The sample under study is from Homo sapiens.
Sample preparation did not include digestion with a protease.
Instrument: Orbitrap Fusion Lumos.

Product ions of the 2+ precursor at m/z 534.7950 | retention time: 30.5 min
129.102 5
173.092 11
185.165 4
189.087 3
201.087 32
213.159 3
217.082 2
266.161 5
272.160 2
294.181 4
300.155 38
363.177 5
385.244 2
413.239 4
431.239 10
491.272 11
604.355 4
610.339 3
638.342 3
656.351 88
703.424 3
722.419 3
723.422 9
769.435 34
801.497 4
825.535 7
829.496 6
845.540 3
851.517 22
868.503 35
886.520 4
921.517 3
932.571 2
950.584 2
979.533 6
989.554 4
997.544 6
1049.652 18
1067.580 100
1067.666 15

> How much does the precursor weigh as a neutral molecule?
1067.575 Da, i.e. (m/z − 1.00728) × 2.

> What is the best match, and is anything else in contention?
AEVLPQHKF
Estimated probability: 0.99

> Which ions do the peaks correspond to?
173.092 [a2]; 185.165 [int. VL-CO]; 201.087 [b2]; 213.159 [int. VL]; 266.161 [int. HK]; 272.160 [a3]; 294.181 [y2]; 300.155 [b3]; 363.177 [int. PQH]; 385.244 [a4]; 413.239 [b4]; 431.239 [y3]; 491.272 [int. PQHK]; 656.351 [y5]; 769.435 [y6]; 868.503 [y7]; 979.533 [y8-H2O]; 997.544 [y8]